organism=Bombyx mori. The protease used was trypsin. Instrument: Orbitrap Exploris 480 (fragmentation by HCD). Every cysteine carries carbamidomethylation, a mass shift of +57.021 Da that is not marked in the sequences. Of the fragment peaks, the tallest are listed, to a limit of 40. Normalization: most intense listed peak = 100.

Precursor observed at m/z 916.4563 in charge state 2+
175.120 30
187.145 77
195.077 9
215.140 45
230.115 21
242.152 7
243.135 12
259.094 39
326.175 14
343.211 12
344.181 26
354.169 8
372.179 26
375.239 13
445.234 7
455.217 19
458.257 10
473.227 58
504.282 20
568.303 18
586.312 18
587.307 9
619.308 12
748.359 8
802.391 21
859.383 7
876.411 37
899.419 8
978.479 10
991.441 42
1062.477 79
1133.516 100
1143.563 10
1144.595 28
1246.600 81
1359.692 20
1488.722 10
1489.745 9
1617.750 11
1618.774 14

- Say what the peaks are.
  y1 +R = 175.12, y3 +SL = 375.24, y4 +E = 504.28, y5 +D = 619.31, y6 +E = 748.36, y7 +Q = 876.41, y8 +D = 991.44, y9 +A = 1062.48, y10 +A = 1133.52, y11 +L = 1246.60, y12 +I = 1359.69, y13 +E = 1488.72, b2 +TI = 215.14, b3 +E = 344.18, b4 +E = 473.23, b5 +I = 586.31, y7-NH3 = 859.38, b3-H2O = 326.18, b4-H2O = 455.22, b5-H2O = 568.30, a2 = 187.15, a4 = 445.23, int. IE = 243.14, int. EE = 259.09, int. IEE-H2O = 354.17, int. IEE = 372.18

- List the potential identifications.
  TIEEILAADQEDESLR (99%)

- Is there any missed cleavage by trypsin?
  No, none.

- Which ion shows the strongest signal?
  m/z: 1133.516 | Ion: y10 | Description: the last 10 residues (AADQEDESLR), charge 1+